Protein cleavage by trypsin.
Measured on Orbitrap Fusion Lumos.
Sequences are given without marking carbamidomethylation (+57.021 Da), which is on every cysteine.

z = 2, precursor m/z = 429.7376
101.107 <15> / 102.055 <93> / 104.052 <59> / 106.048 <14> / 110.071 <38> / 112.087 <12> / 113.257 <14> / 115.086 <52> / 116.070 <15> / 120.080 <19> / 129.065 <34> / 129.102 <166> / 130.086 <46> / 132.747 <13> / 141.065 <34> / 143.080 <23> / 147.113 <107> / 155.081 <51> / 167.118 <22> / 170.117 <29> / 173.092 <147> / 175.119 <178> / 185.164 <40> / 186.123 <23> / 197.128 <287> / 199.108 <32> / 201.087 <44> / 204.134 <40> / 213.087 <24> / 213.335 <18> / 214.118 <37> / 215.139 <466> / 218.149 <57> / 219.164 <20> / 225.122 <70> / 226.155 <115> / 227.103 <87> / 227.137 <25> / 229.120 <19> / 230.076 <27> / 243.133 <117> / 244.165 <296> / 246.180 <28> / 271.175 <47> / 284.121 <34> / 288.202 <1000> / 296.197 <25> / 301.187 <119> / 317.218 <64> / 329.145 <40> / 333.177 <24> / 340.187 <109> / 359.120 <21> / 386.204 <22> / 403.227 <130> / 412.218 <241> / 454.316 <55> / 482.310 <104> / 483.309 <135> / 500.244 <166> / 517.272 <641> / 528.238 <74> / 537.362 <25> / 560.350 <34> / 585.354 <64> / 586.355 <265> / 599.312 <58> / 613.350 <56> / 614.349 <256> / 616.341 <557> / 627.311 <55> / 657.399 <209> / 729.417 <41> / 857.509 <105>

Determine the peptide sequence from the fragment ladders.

The 2+ precursor at m/z 429.7376 corresponds to a neutral mass of 857.461 Da.

Series: y; read from: C-terminus; start: water plus a proton (19.018):
y1 175.119: +156.101 = R
y2 288.202: +113.083 = L/I
y3 403.227: +115.025 = D
y4 517.272: +114.045 = N
y5 616.341: +99.069 = V
y6 729.417: +113.076 = L/I
How far from the last y ion to MH+? 129.05 = E

The matched peptide reads ELVNDIR and has a calculated mass of 857.461 Da. Note that the steps do not separate L from I.

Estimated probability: 99%
Matched peaks: y1 (175.119), y2 (288.202), y3 (403.227), y4 (517.272), y5 (616.341), y6 (729.417), b2 (243.133), y2-NH3 (271.175), y3-NH3 (386.204), y4-NH3 (500.244), y5-NH3 (599.312), b2-H2O (225.122), a1 (102.055), a2 (215.139), internal VN-CO (186.123), internal VN (214.118), internal DI (229.120), internal ND (230.076), internal VND (329.145), Imm-R-NH3 (112.087)